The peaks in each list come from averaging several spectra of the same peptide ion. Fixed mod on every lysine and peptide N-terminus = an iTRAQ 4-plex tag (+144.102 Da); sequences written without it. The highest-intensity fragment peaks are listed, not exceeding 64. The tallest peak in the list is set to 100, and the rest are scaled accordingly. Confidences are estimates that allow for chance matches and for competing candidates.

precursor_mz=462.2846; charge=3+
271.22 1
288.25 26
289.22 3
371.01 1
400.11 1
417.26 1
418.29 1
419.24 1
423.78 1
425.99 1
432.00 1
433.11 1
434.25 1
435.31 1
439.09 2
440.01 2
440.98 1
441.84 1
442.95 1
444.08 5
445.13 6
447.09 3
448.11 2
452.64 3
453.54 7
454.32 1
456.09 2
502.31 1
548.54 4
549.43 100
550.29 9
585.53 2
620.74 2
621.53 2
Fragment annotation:
- 288.25: y2+
- 549.43: b9++
Top hit: ALAALRLEDLR (prob. 90%)
Molecular formula: C58[13C]3H109N18[15N]O17; Calculated monoisotopic mass: 1383.8320 Da; Share of listed intensity explained: 64%; Bonds covered: 1 of 10; Protein match: Ribulose bisphosphate carboxylase large chain (rbcL, O03042); Protein's organism: Arabidopsis thaliana; Residues the ladder does not order: A1-D9, L10-R11

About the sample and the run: The material is from Arabidopsis thaliana. Peptides were fragmented with CID. Fragments were measured at unit resolution, so match them within 0.5 m/z.